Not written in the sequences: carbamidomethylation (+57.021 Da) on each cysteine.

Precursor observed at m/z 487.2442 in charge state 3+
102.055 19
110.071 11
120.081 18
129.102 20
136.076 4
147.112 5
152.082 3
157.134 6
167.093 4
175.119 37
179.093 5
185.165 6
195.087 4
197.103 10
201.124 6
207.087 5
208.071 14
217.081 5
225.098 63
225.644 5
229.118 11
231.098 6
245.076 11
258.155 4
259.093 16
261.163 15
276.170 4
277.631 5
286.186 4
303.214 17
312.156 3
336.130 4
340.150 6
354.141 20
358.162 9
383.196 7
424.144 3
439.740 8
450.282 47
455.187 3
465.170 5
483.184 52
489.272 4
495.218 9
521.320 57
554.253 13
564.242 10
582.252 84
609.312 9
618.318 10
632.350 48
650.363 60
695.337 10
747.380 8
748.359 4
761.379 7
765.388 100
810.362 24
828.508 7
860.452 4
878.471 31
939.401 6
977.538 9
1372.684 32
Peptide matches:
#1 SHEEVIDEAFKR	0.99
Mods: none | Precursor error: +0.3 ppm | Bonds covered: 11 of 11 | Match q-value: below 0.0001 | From protein: Leukotriene A-4 hydrolase homolog (SMACR_09169, A0A8S9A0X3) | Species: Sordaria macrospora
Peak labels:
102.055 immonium E
110.071 immonium H
120.081 immonium F
175.119 y1
197.103 a2
201.124 EV-28 internal
207.087 b2-18
217.081 DE-28 internal
225.098 b2
225.644 y3^2
229.118 EV internal
231.098 EE-28 internal
245.076 DE internal
259.093 EE internal
261.163 y4^2
276.170 FK internal
286.186 y2-17
303.214 y2
336.130 b3-18
340.150 EEV-18 internal
354.141 b3
358.162 EEV internal
383.196 y6^2
439.740 y7^2
450.282 y3
455.187 a4
465.170 b4-18
483.184 b4
489.272 y8^2
495.218 HEEV internal
521.320 y4
554.253 a5
564.242 b5-18
582.252 b5
609.312 y10-18^2
618.318 y10^2
632.350 y5-18
650.363 y5
695.337 b6
747.380 y6-18
748.359 y6-17
765.388 y6
810.362 b7
878.471 y7
939.401 b8
977.538 y8
1372.684 y11

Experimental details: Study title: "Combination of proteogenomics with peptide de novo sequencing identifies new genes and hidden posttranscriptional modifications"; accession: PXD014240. Biological source: Sordaria macrospora. The protein sample was treated with trypsin for digestion.